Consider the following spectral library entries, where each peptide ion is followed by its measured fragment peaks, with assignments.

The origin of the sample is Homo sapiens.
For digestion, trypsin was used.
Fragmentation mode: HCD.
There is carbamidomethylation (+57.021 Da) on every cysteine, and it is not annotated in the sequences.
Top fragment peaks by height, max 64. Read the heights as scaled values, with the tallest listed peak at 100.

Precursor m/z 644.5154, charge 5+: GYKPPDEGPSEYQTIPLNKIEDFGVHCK
129.102:96 <y1-H2O>
136.076:90 <immonium Y>
175.119:9
181.097:8
183.149:29 <internal IP-CO>
187.144:13
193.097:48 <a2>
211.144:20 <internal IP>
212.104:16 <internal QT-H2O>
221.092:8 <b2>
230.114:7 <internal QT>
243.145:18 <internal NK>
292.129:8 <internal YQ>
292.166:7 <internal YK>
307.143:39 <y2>
310.140:19 <internal PPD>
325.186:16 <internal PLN>
339.202:7
349.187:8 <b3>
353.143:7
356.230:8 <internal LNK>
374.184:11 <y6++>
393.177:8 <internal YQT>
422.696:9 <b8++>
436.255:8
438.234:9 <internal KPPD>
439.183:20 <internal PPDE>
444.202:34 <y3>
453.281:18 <internal PLNK>
496.204:13 <internal PPDEG>
519.601:25 <y13+++>
543.269:7 <y4>
566.364:21 <internal PLNKI>
600.292:16 <y5>
624.299:7
626.328:7
673.828:17 <y11++>
688.296:9
691.846:8
730.373:8 <y12++>
747.360:31 <y6>
769.896:7 <y13-H2O++>
770.396:9 <y13-H2O++ 13C>
778.897:100 <y13++>
787.366:8 <b7>
809.325:18
810.439:15
826.373:8 <b8-H2O>
835.439:8 <y14++>
844.382:25 <b8>
862.386:16 <y7>
885.969:9 <y15++>
972.398:8
991.428:38 <y8>
1100.485:13
1104.510:27 <y9>
1113.599:12
1157.517:10 <b11>
1183.503:8
1232.613:8 <y10>
1233.626:10 <y10 13C>
1250.662:7
1346.662:8 <y11>
1556.807:9 <y13>
P(correct): 99%